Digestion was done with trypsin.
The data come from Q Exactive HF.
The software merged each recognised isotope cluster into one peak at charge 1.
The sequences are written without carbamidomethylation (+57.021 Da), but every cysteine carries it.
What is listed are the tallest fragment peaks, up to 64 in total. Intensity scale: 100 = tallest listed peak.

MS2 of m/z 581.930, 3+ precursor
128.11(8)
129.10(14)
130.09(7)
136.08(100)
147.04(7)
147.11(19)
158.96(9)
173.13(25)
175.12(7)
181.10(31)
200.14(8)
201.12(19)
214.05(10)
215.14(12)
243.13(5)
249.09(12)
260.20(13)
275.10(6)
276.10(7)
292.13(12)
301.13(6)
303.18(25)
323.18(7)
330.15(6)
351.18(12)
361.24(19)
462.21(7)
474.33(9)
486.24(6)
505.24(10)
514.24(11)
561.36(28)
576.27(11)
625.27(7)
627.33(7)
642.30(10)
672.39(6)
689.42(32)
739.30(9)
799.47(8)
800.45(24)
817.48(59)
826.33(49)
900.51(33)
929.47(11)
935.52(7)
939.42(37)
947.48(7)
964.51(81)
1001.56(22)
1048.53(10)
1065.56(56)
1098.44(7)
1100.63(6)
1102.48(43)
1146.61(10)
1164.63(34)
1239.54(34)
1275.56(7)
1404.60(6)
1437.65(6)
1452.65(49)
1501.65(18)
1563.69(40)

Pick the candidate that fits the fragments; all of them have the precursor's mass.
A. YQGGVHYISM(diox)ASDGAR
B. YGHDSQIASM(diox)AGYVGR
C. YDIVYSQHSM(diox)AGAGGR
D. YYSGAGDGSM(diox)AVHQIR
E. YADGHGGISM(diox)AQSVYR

Answer: A, YQGGVHYISM(diox)ASDGAR. The matched b and y ions number 12 for A, 1 for B, 1 for C, 1 for D and 1 for E.

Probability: 90%
Interpreted peaks: 136.08: imm(Y), 175.12: y1, 275.10: b2-NH3, 292.13: b2, 303.18: y3, 351.18: int(GGVH), 505.24: b5, 576.27: y6, 625.27: b6-NH3, 642.30: b6, 739.30: y7, 826.33: y8, 939.42: y9, 1102.48: y10, 1239.54: b11, 1452.65: y14, 1563.69: y15-NH3